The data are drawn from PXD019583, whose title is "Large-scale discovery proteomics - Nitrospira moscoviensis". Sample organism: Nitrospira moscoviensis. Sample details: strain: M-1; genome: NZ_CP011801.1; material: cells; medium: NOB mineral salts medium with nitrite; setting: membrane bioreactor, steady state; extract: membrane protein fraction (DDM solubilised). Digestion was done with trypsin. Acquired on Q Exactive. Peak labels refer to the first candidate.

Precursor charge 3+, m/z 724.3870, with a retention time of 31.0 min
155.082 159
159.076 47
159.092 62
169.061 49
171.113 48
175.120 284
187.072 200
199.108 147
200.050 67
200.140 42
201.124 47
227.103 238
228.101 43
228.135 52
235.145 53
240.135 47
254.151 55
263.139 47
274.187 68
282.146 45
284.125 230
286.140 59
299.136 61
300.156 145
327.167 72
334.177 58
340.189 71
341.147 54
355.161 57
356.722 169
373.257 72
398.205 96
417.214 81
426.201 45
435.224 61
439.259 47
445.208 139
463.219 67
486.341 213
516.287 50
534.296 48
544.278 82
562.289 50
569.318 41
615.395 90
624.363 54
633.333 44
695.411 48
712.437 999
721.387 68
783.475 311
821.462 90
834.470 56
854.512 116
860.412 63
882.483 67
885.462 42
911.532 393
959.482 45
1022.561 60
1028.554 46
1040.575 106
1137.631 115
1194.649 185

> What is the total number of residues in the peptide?
A total of 22 residues.

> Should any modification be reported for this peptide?
None.

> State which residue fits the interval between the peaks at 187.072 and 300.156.
Here the gap is 113.084, a match for leucine or isoleucine (L/I) with its residue mass of 113.084.

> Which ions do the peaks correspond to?
y1 +R 175.120, y2 +V 274.187, y3 +V 373.257, y4 +L 486.341, y6 +PE 712.437, y6++ 356.722, y7 +A 783.475, y8 +A 854.512, y9 +G 911.532, y10 +E 1040.575, y11 +P 1137.631, y11++ 569.318, y12 +G 1194.649, b2 +EG 187.072, b3 +L 300.156, b4 +Y 463.219, b5 +V 562.289, y6-NH3 695.411, y10-H2O 1022.561, b2-H2O 169.061, b3-H2O 282.146, b4-H2O 445.208, b5-H2O 544.278, b9-H2O 860.412, b10-H2O 959.482, a2 159.076, a4 435.224, a5 534.296, GP internal 155.082, GL internal 171.113, PE-CO internal 199.108, TV internal 201.124, PE internal 227.103, YV-CO internal 235.145, AAP internal 240.135, VGP internal 254.151, YV internal 263.139, GPE internal 284.125, GLY internal 334.177, PEL internal 340.189, GPEG internal 341.147, PEGA internal 355.161, PEGAA internal 426.201, PELV internal 439.259

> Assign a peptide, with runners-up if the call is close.
EGLYVASGTVGPEGAAPELVVR, 0.99

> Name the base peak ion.
You are looking at y6 at m/z 712.437, which corresponds to the last 6 residues (PELVVR), charge 1+.

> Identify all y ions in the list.
y1, y2, y3, y4, y6, y7, y8, y9, y10, y11 and y12.

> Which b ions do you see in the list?
b2, b3, b4 and b5.

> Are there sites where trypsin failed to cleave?
Missed cleavages: none.